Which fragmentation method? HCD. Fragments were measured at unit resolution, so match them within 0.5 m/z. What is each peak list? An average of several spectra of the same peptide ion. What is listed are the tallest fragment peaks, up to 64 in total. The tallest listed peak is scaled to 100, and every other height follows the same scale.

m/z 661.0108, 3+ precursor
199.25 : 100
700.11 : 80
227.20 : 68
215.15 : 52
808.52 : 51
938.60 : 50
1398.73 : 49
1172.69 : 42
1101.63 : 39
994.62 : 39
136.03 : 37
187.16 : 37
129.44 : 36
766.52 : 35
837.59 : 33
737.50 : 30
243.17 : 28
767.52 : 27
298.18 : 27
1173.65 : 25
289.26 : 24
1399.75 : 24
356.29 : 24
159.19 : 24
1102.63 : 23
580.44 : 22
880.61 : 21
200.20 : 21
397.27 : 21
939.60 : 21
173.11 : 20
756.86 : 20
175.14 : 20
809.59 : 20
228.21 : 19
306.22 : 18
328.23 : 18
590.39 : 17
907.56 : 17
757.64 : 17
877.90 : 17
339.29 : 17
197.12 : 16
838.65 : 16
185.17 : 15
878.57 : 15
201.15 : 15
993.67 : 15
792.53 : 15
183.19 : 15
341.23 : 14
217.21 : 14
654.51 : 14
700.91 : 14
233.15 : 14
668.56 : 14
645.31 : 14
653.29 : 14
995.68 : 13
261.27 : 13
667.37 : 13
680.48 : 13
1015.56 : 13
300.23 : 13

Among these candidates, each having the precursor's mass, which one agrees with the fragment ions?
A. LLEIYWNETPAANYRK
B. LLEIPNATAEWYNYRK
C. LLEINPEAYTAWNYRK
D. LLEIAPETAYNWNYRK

It is C, LLEINPEAYTAWNYRK.

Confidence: secure
Peak assignments: 136.03 -> immonium Y | 159.19 -> immonium W | 199.25 -> a2 | 227.20 -> b2 | 328.23 -> a3 | 356.29 -> b3 | 580.44 -> y4 | 680.48 -> b6 | 700.11 -> y11++ | 756.86 -> y12++ | 766.52 -> y5 | 792.53 -> b7-NH3 | 837.59 -> y6 | 838.65 -> y6 isotope | 877.90 -> y14++ | 880.61 -> b8 | 938.60 -> y7 | 939.60 -> y7 isotope | 1101.63 -> y8 | 1102.63 -> y8 isotope | 1172.69 -> y9 | 1173.65 -> y9 isotope | 1398.73 -> y11 | 1399.75 -> y11 isotope